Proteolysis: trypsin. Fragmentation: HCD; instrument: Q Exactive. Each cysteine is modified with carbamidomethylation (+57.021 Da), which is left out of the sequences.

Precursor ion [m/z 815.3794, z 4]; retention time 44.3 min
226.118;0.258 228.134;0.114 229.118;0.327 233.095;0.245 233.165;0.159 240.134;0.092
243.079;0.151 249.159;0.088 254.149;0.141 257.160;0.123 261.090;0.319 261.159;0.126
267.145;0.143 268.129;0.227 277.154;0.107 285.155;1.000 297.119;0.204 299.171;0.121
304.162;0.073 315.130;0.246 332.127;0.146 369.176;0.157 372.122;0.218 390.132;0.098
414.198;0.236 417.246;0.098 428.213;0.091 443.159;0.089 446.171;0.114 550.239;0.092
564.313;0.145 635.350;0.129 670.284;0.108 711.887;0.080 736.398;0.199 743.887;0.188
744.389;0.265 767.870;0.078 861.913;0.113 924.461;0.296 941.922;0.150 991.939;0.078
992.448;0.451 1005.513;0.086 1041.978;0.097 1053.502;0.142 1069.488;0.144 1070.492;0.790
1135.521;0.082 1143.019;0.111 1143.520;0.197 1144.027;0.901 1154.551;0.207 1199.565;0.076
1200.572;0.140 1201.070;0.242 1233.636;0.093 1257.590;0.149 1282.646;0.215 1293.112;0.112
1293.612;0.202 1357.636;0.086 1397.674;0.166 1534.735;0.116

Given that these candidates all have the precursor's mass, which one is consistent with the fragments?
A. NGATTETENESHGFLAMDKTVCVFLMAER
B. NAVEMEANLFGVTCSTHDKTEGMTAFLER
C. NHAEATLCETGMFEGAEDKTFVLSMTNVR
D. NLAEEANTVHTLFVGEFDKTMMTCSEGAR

B
Matching b and y ions: 1 for A, 24 for B, 1 for C and 3 for D.

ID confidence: secure
Fragment matches: 228.134 int. NL; 229.118 int. VE; 233.095 int. MT; 233.165 int. LF-CO; 243.079 int. EM-H2O; 257.160 a(3); 261.090 int. EM; 261.159 int. LF; 267.145 b(3)-H2O; 268.129 b(3)-NH3; 285.155 b(3); 297.119 int. EAN-H2O; 299.171 int. ANL; 304.162 y(2); 315.130 int. EAN; 332.127 int. MEA; 372.122 int. EME-H2O; 390.132 int. EME; 414.198 b(4); 417.246 y(3); 428.213 int. EANL; 446.171 int. MEAN; 564.313 y(4); 635.350 y(5); 736.398 y(6); 767.870 y(13)++; 861.913 y(15)++; 924.461 y(8); 941.922 y(16)++; 992.448 y(17)++; 1041.978 y(18)++; 1053.502 y(9); 1070.492 y(19)++; 1135.521 y(20)-NH3++; 1144.027 y(20)++; 1154.551 y(10); 1200.572 y(21)++; 1201.070 y(21)++ 13C; 1257.590 y(22)++; 1282.646 y(11); 1293.112 y(23)++; 1293.612 y(23)++ 13C; 1357.636 y(24)++; 1397.674 y(12); 1534.735 y(13)